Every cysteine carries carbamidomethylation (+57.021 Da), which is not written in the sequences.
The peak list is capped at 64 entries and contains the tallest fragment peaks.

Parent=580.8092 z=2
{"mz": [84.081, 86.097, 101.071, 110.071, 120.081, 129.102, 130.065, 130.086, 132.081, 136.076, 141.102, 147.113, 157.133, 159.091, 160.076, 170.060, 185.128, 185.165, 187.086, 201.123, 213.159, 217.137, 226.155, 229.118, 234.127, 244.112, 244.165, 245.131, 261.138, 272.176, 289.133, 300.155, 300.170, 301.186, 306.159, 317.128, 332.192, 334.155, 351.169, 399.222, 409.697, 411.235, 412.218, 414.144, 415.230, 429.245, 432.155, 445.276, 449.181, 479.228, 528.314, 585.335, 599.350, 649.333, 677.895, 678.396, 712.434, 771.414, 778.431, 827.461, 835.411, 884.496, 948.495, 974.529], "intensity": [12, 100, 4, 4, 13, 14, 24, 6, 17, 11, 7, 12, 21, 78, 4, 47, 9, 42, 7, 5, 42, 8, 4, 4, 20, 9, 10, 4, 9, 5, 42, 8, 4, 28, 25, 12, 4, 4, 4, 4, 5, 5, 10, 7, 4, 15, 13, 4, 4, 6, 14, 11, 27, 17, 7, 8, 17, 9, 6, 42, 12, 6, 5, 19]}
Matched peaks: {"147.113": "y1 +K", "244.165": "y2 +P", "301.186": "y3 +G", "429.245": "y4 +Q", "528.314": "y5 +V", "599.350": "y6 +A", "712.434": "y7 +I", "827.461": "y8 +D", "974.529": "y9 +F", "334.155": "b2 +WF", "449.181": "b3 +D", "129.102": "y1-H2O", "130.086": "y1-NH3", "226.155": "y2-H2O", "411.235": "y4-H2O", "412.218": "y4-NH3", "306.159": "a2", "157.133": "int. IA-CO", "185.128": "int. IA", "201.123": "int. DI-CO", "229.118": "int. DI", "300.155": "int. DIA", "399.222": "int. DIAV", "84.081": "Imm-K-NH3", "86.097": "Imm-L/I", "101.071": "Imm-Q", "120.081": "Imm-F", "159.091": "Imm-W"}
Top hit: WFDIAVQGPK (99%)
Modified residues: none | Formula: C56H81N13O14 | Precursor mass error: +1.1 ppm | Backbone bonds with an ion: 9 of 9 | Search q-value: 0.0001
Another precursor seems to contribute: VIIWGLGAM(+15.99)GK [z=2] - b2 213.159, y3 351.169, y5 479.228, y7 649.333, y8 835.411, y9 948.495

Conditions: Conditions of this sample: organism: SEM1b microbial consortium (Ruminiclostridium thermocellum, Coprothermobacter proteolyticus, Methanothermobacter thermautotrophicus and others); material: cells from culture; medium: spruce cellulose medium; time: 13 h. The peptides come from proteins digested with trypsin. These are HCD spectra acquired on Q Exactive.